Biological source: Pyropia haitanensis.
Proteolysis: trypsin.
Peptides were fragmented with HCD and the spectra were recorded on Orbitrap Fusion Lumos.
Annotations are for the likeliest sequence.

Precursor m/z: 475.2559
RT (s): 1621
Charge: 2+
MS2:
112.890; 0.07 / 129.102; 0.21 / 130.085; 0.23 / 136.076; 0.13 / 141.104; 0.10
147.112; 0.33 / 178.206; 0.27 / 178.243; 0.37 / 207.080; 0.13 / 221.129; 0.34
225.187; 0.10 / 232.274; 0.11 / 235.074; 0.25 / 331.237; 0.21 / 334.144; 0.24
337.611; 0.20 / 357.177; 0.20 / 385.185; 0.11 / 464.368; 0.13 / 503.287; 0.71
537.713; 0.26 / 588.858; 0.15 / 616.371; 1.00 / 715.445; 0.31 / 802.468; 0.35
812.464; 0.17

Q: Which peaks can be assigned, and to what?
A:
m/z 147.112: y1 +K
m/z 331.237: y3 +AL
m/z 503.287: y5 +GD
m/z 616.371: y6 +L
m/z 715.445: y7 +V
m/z 802.468: y8 +S
m/z 235.074: b2 +M[+15.9949]S
m/z 334.144: b3 +V
m/z 129.102: y1-H2O
m/z 130.085: y1-NH3
m/z 207.080: a2
m/z 357.177: int(LGDA)

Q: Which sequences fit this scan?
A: M[+15.9949]SVLGDALK
Chance of being right: 0.99

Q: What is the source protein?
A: Uncharacterized protein (I4F81_007101, A0ACC3C2X1, Pyropia yezoensis), residues 4 to 12 (not unique: other genes encoding it, 1).

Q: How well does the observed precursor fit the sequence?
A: Since the calculated m/z is 475.2548, the error works out to +2.3 ppm.